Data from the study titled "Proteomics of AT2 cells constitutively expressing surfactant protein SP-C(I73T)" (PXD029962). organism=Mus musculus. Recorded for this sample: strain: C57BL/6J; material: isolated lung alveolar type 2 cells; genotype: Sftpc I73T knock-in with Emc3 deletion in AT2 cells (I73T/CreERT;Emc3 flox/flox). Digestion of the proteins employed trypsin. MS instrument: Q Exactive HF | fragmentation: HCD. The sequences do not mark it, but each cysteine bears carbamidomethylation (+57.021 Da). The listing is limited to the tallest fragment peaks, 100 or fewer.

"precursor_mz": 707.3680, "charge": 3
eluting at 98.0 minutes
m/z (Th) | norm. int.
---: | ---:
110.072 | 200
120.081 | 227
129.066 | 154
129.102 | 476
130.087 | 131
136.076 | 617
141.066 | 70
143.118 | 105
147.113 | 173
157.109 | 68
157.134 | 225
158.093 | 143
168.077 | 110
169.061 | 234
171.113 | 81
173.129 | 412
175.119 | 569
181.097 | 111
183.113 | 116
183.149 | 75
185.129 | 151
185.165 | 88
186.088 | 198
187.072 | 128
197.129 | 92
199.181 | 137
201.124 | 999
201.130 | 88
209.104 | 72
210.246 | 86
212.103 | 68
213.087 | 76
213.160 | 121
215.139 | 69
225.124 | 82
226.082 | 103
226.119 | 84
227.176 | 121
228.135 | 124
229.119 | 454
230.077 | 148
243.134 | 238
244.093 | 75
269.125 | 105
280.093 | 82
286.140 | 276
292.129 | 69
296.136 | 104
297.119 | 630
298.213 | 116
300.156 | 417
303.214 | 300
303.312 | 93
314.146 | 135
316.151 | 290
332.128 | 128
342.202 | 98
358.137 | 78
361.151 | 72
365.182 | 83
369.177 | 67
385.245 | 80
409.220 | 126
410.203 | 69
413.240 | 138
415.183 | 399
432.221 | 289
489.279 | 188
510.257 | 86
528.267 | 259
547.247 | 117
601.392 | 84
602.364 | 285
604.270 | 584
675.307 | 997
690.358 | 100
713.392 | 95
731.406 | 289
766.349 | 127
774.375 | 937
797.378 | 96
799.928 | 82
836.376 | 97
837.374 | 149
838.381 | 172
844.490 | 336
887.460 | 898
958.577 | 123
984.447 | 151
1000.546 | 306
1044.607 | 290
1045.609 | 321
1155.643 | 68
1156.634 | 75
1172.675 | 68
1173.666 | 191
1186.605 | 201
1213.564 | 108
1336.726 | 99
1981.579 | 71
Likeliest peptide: QGQIDNQYQSLLELGEKR selected as M+1
Confidence: 85%
Other possibilities: nothing close
PTMs: none | Calculated monoisotopic mass: 2118.0705 Da | Bonds covered: 10 of 17 | Observed mass: 2119.082 Da (M+1 peak) | Residues the ladder does not order: Q1-G2, I4-Y8, S10-L11, G15-E16
Assigned peaks: 136.076 [imm. Y], 157.109 [y1-18], 158.093 [a2], 168.077 [b2-18], 169.061 [b2-17], 175.119 [y1], 186.088 [b2], 296.136 [b3-18], 297.119 [b3-17], 300.156 [int ELG], 303.214 [y2], 314.146 [b3], 358.137 [int DNQ], 409.220 [b4-18], 410.203 [b4-17], 413.240 [int LELG], 489.279 [y4], 602.364 [y5], 713.392 [y6-18], 731.406 [y6], 766.349 [b7-18], 844.490 [y7], 1044.607 [y9], 1045.609 [y9+i], 1155.643 [y10-17], 1172.675 [y10]